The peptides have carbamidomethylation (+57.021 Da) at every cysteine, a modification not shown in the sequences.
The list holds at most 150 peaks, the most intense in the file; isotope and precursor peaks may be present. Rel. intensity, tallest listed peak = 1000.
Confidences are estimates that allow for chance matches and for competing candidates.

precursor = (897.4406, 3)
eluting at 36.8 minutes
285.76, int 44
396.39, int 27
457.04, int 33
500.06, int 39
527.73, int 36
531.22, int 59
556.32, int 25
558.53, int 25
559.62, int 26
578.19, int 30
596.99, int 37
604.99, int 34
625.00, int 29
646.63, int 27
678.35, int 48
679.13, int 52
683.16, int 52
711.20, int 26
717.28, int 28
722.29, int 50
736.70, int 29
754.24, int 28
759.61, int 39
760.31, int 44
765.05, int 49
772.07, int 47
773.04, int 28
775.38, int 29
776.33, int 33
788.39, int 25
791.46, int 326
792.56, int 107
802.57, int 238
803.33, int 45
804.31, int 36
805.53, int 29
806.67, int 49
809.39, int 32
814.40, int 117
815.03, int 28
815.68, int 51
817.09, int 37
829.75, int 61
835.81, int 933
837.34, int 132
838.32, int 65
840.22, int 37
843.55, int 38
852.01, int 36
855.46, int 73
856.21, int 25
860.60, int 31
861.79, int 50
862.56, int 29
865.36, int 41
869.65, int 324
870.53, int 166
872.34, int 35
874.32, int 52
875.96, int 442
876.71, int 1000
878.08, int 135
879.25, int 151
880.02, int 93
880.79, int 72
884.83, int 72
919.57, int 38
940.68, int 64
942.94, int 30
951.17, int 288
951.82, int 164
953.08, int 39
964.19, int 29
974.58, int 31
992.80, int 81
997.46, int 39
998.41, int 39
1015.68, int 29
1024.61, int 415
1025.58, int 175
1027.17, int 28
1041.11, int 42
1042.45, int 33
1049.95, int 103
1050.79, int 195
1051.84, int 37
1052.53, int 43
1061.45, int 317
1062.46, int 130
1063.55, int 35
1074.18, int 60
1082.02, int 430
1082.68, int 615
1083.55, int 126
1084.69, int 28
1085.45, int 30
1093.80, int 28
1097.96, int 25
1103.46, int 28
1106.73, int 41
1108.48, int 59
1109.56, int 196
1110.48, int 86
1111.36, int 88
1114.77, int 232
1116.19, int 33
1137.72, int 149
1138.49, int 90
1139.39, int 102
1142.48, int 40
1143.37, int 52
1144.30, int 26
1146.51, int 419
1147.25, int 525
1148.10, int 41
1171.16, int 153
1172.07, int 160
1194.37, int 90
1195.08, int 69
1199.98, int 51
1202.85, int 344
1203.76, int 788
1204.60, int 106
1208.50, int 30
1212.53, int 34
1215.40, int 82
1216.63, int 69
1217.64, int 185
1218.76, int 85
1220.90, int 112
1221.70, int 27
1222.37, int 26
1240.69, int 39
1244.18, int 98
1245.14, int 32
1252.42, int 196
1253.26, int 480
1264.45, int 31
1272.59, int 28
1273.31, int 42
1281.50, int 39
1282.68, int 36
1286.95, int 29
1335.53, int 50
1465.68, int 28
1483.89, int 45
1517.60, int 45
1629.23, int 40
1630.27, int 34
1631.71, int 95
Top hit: SVVLEDFYRPEFM[+15.9949]PSNEKVLM[+15.9949]K
Confidence: probable
Molecular formula: C121H188N28O37S2; Calculated mass: 2689.3132 Da; Error: -4.9 ppm; Bond coverage: 11 of 21; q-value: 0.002; From protein: NADPH-dependent 2,4-dienoyl-CoA reductase/sulfur reductase-like enzyme (C8U37_10186, A0A2T5IR02); Species: Trichococcus patagoniensis
Peak labels: y13^2 = 791.46; y19^3 = 802.57; y20^3 = 835.81; y14^2 = 869.65; y15^2 = 951.17; y16^2 = 1024.61; y9 = 1061.45; y9 13C = 1062.46; y17^2 = 1082.02; b9 = 1109.56; b9 13C = 1110.48; y18-H2O^2 = 1137.72; y18^2 = 1146.51; y19^2 = 1202.85; y10 = 1208.50; y20^2 = 1252.42; b11 = 1335.53

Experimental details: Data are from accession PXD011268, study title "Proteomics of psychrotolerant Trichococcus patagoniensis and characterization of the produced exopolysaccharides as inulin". The sample is from Trichococcus patagoniensis. The sample: strain: DSM 18806T; material: cells; treatment: growth at 30 °C; extract: French press lysate, in-gel tryptic digest; fraction: gel slice b. Digestion of the proteins employed trypsin. How were the spectra acquired? On LTQ Orbitrap, using CID. MS2 resolution: low (0.5 m/z tolerance).